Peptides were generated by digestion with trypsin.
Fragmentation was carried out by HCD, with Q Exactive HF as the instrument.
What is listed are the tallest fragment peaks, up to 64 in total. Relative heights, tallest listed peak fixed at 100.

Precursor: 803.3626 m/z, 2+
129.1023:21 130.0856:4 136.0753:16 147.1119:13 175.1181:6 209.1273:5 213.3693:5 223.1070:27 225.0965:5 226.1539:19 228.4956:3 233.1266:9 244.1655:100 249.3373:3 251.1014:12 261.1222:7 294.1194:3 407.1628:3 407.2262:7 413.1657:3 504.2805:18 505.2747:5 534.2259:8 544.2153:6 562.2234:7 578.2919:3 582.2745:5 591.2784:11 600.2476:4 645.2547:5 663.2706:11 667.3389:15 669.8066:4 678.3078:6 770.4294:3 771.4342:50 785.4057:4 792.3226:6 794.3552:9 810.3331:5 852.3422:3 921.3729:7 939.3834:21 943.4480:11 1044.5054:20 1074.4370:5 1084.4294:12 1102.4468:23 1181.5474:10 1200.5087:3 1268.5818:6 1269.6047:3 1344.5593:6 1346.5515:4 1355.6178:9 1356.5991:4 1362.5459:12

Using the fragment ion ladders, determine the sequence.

The neutral mass of the precursor (m/z 803.3626, 2+) is 1604.711 Da.

Reading the y ions from the C-terminus, with water plus a proton (19.018) as the start:
y1 147.1119: +128.0941 = K
y2 244.1655: +97.0536 = P
y3 407.2262: +163.0607 = Y
y4 504.2805: +97.0543 = P
y5 667.3389: +163.0584 = Y
y7 943.4480: +276.1091 = maybe E + F; order not shown
y8 1044.5054: +101.0574 = T
y9 1181.5474: +137.0420 = H
y10 1268.5818: +87.0344 = S
y11 1355.6178: +87.0360 = S
Difference between MH+ and the last y ion: 250.10 = maybe S + Y; order not shown

b series, reading in from the N-terminus, initial value a proton (1.007):
b2 251.1014: +250.0941 = maybe C + F, or S + Y; order not shown
b(n) 562.2234: +311.1220 = an unassigned stretch
b(n) 663.2706: +101.0472 = T
b(n) 810.3331: +147.0625 = F
b(n) 939.3834: +129.0503 = E
b(n) 1102.4468: +163.0634 = Y
b(n) 1362.5459: +260.0991 = maybe E + M, or P + Y; order not shown
Taking water and the last b ion from MH+ leaves 225.16 = maybe K + P; order not shown

Result: [gap 250.0941]SSHTFEYPYPK, incomplete where a mass is shown.

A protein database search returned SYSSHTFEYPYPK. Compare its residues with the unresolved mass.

SY weighs 250.095, for the gap of 250.0941.
Peptide mass: 1604.715 Da (calculated).

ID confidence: 0.99
Ions assigned: y2 = 244.1655; a2 = 223.1070; b9 = 1102.4468; b8 = 939.3834; y1-H2O = 129.1023; y8 = 1044.5054; y2-H2O = 226.1539; y4 = 504.2805; Imm-Y = 136.0753; y5 = 667.3389; y1 = 147.1119; b9-H2O = 1084.4294; b2 = 251.1014; b11 = 1362.5459; y7 = 943.4480; b6 = 663.2706; y9^2 = 591.2784; y9 = 1181.5474; p-H2O^2 = 794.3552; y11 = 1355.6178; YP-CO internal = 233.1266; a5 = 534.2259; y3 = 407.2262; YP internal = 261.1222; b5 = 562.2234; b8-H2O = 921.3729; y11^2 = 678.3078; b5-H2O = 544.2153; b11-H2O = 1344.5593; y10 = 1268.5818; b7-H2O = 792.3226; b7 = 810.3331; y9-H2O^2 = 582.2745; SH internal = 225.0965; b6-H2O = 645.2547; y11-NH3^2 = 669.8066; y1-NH3 = 130.0856; b10^2 = 600.2476; b4-H2O = 407.1628